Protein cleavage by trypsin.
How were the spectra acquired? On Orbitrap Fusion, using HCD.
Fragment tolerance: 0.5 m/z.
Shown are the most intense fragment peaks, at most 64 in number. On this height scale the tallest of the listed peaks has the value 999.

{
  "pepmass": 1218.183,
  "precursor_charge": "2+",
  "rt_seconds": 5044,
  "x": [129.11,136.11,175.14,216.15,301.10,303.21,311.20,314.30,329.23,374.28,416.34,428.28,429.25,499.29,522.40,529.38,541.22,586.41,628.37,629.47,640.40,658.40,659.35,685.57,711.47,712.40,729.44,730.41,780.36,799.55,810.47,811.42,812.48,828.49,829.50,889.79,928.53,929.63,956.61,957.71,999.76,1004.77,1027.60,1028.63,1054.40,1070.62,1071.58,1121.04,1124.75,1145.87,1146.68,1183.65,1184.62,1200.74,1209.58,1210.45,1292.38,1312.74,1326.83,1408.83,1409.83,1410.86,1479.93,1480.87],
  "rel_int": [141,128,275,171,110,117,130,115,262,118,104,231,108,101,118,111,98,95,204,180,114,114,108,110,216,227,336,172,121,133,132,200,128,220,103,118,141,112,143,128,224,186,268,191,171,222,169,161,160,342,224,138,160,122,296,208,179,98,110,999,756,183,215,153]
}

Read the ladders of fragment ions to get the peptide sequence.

The precursor at m/z 1218.183 with charge 2+ has a neutral mass of 2434.351 Da.

Take water plus a proton (19.018) as the start and read the y series from the C-terminus:
y1 175.14: +156.12 = R
y2 303.21: +128.07 = K/Q
y3 416.34: +113.13 = L/I
y5 629.47: +213.13 = possibly G + R, or N + V (order not shown)
y7 799.55: +170.08 = possibly A + V, or G + L/I (order not shown)
y9 999.76: +200.21 = possibly A + E, or C + P, or L/I + S, or T + V (order not shown)
y10 1070.62: +70.86 = A
y11 1183.65: +113.03 = L/I
y13 1408.83: +225.18 = possibly K/Q + P (order not shown)
y14 1479.93: +71.10 = A
Delta (MH+ - last y): 955.43 = a gap that this step does not resolve

b ions read from the N-terminal end; the starting point is a proton (1.007):
b2 216.15: +215.14 = possibly K/Q + S, or N + T (order not shown)
b3 329.23: +113.08 = L/I
b4 428.28: +99.05 = V
b5 529.38: +101.10 = T
b6 658.40: +129.02 = E
b7 729.44: +71.04 = A
b8 828.49: +99.05 = V
b9 956.61: +128.12 = K/Q
b10 1027.60: +70.99 = A
b11 1124.75: +97.15 = P

b 1124.75 plus y 1183.65 differs from the neutral mass plus two protons by 127.97 = K/Q

Reading, N- to C-terminus: {215.14}LVTEAV(K/Q)AP(K/Q)LA{200.21}{170.08}{213.13}L(K/Q)R (unresolved stretches are given as masses). Any L could be I.

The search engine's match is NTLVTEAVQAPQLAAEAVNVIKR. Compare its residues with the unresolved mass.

Gap 215.14 -> NT (215.091)
Gap 200.21 -> AE (200.080)
Gap 170.08 -> AV (170.106)
Gap 213.13 -> NV (213.111)
Its calculated mass is 2434.354 Da, and the precursor gives 2434.351.

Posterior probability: 99%
Peak identities: 175.14 is y1 | 303.21 is y2 | 416.34 is y3 | 629.47 is y5 | 799.55 is y7 | 999.76 is y9 | 1070.62 is y10 | 1183.65 is y11 | 1408.83 is y13 | 1479.93 is y14 | 889.79 is y17²⁺ | 1004.77 is y19²⁺ | 1054.40 is y20²⁺ | 216.15 is b2 | 329.23 is b3 | 428.28 is b4 | 529.38 is b5 | 658.40 is b6 | 729.44 is b7 | 828.49 is b8 | 956.61 is b9 | 1027.60 is b10 | 1124.75 is b11 | 311.20 is b3-H2O | 640.40 is b6-H2O | 712.40 is b7-NH3 | 810.47 is b8-H2O | 811.42 is b8-NH3 | 711.47 is y6-NH3 or b7-H2O | 928.53 is y8 or a9 | 730.41 is b7 M+1 | 812.48 is b8-NH3 M+1 | 829.50 is b8 M+1 | 1028.63 is b10 M+1 | 1071.58 is y10 M+1 | 1409.83 is y13 M+1 | 1480.87 is y14 M+1